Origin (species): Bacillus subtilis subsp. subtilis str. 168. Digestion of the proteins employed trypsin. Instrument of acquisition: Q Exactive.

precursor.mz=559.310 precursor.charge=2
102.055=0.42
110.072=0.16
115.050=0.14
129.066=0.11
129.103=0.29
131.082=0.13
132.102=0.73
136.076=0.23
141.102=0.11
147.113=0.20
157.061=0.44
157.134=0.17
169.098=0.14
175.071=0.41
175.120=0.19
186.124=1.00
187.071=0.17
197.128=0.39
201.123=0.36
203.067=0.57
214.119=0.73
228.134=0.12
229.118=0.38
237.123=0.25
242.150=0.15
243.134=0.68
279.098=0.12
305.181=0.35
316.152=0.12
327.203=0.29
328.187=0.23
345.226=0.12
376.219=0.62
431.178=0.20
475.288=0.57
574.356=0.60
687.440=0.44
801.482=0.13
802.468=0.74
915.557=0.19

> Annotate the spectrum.
  129.103 y1-H2O
  147.113 y1
  175.071 a2
  203.067 b2
  228.134 internal VAG
  305.181 y3
  316.152 b3
  327.203 internal VVAG
  328.187 internal N(deam)LV
  376.219 y4
  431.178 b4
  475.288 y5
  574.356 y6
  687.440 y7
  802.468 y8
  915.557 y9

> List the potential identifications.
SDIN(deam)LVVAGTK
Est. probability: 99%

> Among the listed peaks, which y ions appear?
y1, y3, y4, y5, y6, y7, y8 and y9.

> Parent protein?
Polyribonucleotide nucleotidyltransferase (pnp, P50849), residues 173 to 183.

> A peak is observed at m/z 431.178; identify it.
m/z 431.178, ion b4, the first 4 residues (SDIN), charge 1+.